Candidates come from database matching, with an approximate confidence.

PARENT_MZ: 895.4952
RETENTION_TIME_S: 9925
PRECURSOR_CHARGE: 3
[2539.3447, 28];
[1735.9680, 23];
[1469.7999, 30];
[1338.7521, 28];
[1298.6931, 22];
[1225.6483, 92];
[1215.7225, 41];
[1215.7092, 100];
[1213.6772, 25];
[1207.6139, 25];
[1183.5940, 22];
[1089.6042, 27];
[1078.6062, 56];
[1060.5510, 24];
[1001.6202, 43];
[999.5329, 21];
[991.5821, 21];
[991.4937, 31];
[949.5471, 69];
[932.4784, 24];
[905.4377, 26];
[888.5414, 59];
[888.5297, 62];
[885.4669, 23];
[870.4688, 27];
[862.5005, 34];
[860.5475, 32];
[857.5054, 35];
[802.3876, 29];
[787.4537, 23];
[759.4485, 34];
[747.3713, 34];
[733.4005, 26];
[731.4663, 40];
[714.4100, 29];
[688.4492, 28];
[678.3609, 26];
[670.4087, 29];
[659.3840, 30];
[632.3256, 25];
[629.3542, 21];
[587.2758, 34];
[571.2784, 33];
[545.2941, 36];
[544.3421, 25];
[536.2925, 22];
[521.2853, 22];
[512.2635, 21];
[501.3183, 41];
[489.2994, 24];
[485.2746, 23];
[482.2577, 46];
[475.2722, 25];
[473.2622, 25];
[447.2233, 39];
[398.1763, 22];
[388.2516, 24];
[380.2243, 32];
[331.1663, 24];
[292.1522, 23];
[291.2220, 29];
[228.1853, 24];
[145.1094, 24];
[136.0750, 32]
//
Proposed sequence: (+144.10)-AVTK(+144.10)AEIVDMLFESMGLNK(+144.10)R
Chance of being right: 90%
Formula: C110[13C]9H202N29[15N]3O33S2
Precursor error: -4.8 ppm
Explained intensity: 33%
Source protein: Integration host factor subunit alpha (ihfA, A0A2W1K1R2)
Protein positions: 2-21
Protein's organism: Acidithiobacillus ferrooxidans
Residues the ladder does not order: A1-K4, A5-E6, V8-D9, F12-E13, G16-R20
Peak annotations: y9+ (1225.6483); y7+ (949.5471); b6+ (888.5414); b7+ (1001.6202); b9+ (1215.7225); b7++ (501.3183); y5+ (731.4663); y6+ (862.5005); a6+ (860.5475); y11+ (1469.7999); b4+ (688.4492); y10+ (1338.7521); y9-H2O+ (1207.6139); y3-NH3+ (544.3421); y7++ (475.2722); y8-H2O+ (1060.5510); cleaved tag (145.1094); b13+ (1735.9680)

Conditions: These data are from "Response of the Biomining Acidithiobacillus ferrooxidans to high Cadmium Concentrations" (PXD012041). Species: Acidithiobacillus ferrooxidans ATCC 53993. The sample: strain: ATCC 53993; material: cells; itraq mix: control (114), adapted to 100 mM CdSO4 (115), 60 min shock in 75 mM CdSO4 (116). Digestion enzyme: trypsin. Instrument used: TripleTOF 5600.